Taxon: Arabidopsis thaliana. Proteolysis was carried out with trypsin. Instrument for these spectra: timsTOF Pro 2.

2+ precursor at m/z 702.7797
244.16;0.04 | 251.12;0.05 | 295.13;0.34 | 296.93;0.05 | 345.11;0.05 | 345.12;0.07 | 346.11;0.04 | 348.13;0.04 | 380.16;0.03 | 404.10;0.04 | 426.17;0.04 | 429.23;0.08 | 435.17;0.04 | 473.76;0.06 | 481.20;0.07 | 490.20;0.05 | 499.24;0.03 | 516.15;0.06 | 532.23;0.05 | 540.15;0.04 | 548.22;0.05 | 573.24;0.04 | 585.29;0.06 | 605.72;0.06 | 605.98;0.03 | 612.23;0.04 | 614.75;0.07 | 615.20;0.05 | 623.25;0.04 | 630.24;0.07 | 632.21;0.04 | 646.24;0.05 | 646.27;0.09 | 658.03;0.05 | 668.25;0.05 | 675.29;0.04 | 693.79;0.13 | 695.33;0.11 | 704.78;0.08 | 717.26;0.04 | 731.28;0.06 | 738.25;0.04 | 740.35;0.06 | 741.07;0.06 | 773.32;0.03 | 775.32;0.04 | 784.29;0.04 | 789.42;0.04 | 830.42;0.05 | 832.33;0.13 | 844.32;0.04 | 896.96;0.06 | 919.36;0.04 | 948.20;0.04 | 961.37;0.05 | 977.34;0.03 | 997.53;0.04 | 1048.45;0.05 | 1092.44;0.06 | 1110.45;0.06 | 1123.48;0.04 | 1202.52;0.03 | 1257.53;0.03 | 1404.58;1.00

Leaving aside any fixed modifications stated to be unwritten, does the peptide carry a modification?
Modifications to report: none.

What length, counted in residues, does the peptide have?
The peptide has 13 residues.

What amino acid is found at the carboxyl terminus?
Glutamate [E].

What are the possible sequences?
ADDGGDTVTFMFE - confident, 99%

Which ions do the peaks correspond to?
295.13 is y2 | 693.79 is p-H2O^2 | 832.33 is b9 | 1110.45 is b11 | 1092.44 is b11-H2O | 731.28 is b8 | 345.11 is internal DDGG | 961.37 is b10-H2O | 573.24 is y4 | 426.17 is y3 | 632.21 is b7 | 1257.53 is b12

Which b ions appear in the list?
b7, b8, b9, b11 and b12.

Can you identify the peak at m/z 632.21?
m/z: 632.21 | Ion: b7 | Description: the first 7 residues (ADDGGDT), charge 1+

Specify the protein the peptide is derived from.
Proliferating cellular nuclear antigen 1 (PCNA, Q9M7Q7), residues 92 to 104.